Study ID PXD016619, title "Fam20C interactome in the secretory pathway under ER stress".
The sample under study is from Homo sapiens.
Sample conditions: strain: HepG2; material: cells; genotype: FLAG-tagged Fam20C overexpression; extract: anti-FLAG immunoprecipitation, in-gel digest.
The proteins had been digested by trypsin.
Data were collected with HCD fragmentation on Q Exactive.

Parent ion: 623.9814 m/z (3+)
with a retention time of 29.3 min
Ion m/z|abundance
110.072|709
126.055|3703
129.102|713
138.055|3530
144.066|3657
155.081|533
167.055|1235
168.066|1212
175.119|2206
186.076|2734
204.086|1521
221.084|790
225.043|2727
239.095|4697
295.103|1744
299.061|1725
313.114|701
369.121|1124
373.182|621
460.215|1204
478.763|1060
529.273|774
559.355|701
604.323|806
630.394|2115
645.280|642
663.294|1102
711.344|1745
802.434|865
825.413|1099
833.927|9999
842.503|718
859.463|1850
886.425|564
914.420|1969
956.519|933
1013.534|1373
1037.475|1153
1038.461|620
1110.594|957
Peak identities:
| m/z | ion |
|---|---|
| 175.119 | y1 +R |
| 559.355 | y5 |
| 630.394 | y6 +A |
| 802.434 | y8 +GD |
| 859.463 | y9 +G |
| 956.519 | y10 +P |
| 478.763 | y10^2+ |
| 1013.534 | y11 +G |
| 1110.594 | y12 +P |
| 604.323 | y13^2+ +P |
| 373.182 | b3 +RSE |
| 460.215 | b4 +S |
| 711.344 | b7 +PPG |
| 1037.475 | b11 |
| 138.055 | ox HexNAc fragment |
| 144.066 | ox HexNAc fragment |
| 168.066 | ox HexNAc-2H2O |
| 186.076 | ox HexNAc-H2O |
| 204.086 | ox HexNAc |
| 833.927 | Y0^2+ |
| 155.081 | int. PG |
Proposed sequence: RSESPPGPGGDASLLAR + O-linked sugar of composition HexNAc1 (+203.079 Da) (site open), 0.90